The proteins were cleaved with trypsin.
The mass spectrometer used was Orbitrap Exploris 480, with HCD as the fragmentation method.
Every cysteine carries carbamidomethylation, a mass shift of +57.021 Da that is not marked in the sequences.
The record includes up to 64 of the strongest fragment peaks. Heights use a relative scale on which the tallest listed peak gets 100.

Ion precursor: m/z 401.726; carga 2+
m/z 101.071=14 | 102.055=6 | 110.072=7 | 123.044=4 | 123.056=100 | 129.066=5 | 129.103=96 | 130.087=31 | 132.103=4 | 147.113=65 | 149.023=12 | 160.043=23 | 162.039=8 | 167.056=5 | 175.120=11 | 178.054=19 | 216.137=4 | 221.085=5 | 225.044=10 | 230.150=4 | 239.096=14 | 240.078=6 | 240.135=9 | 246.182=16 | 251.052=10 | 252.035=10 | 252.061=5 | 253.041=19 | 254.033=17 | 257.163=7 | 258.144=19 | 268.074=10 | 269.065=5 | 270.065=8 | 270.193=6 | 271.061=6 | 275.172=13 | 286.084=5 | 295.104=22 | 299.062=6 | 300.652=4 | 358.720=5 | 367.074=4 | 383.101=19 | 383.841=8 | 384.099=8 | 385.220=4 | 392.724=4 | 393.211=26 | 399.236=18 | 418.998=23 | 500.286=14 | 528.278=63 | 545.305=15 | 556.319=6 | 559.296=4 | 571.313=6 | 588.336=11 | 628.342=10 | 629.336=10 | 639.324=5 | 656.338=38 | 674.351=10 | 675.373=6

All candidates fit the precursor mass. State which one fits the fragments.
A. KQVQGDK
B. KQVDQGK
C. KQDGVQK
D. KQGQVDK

Selected: C, KQDGVQK. Matched b and y fragment ions: 4 for A, 4 for B, 7 for C and 4 for D.

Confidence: strong
Competing matches: KQQEAAK - very weak
Annotation, taking the likeliest candidate:
y1-H2O+: 129.103
y1+: 147.113
b5+: 528.278
b6+: 656.338
y1-NH3+: 130.087
parent-NH3++: 393.211
y2-NH3+: 258.144
a5+: 500.286
immonium Q: 101.071
y2+: 275.172
a6+: 628.342
y6+: 674.351
b2-NH3+: 240.135
b2+: 257.163
y4++: 216.137
parent-H2O++: 392.724